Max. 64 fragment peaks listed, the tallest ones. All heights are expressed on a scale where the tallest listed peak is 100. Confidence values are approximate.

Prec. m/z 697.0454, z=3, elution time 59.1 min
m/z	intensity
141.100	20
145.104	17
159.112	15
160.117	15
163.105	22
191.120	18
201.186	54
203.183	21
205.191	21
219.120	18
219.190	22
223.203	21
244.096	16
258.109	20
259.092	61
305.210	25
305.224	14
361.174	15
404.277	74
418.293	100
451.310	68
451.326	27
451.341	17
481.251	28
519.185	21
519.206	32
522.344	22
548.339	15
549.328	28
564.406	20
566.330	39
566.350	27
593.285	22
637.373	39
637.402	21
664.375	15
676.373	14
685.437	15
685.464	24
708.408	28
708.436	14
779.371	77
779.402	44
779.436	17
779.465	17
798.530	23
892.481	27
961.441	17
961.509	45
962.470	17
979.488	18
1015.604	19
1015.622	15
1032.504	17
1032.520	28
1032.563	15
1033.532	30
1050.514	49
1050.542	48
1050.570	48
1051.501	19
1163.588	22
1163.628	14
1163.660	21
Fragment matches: 451.326 y1 +K(itraq8); 566.350 y2 +D; 637.373 y3 +A; 708.408 y4 +A; 779.465 y5 +A; 418.293 b1 +(itraq8)-I; 549.328 b2 +M; 664.375 b3 +D; 779.402 b4 +D; 892.481 b5 +I; 979.488 b6 +S; 1050.542 b7 +A; 1163.628 b8 +I; 548.339 y2-H2O; 961.509 b6-H2O; 1032.520 b7-H2O; 258.109 int(AAD); 305.210 tag ion; 1033.532 b7-H2O 13C
Peptide: (itraq8)-IMDDISAIFAAADK(itraq8)
Confidence in the match: 99%
Other contenders: none close
Mass error: -11.6 ppm | Intensity explained: 33% | Observed mass: 2088.114 Da | Stretches of unproven order: none

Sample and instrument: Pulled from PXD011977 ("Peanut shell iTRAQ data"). In terms of species, the sample is from Arachis hypogaea. Experimental condition: run type: fraction series; material: shell; extract: high-pH reversed-phase peptide fraction; itraq channels: mixed treatment conditions. Proteolysis was carried out with trypsin. The mass spectrometer used for acquisition was TripleTOF 5600.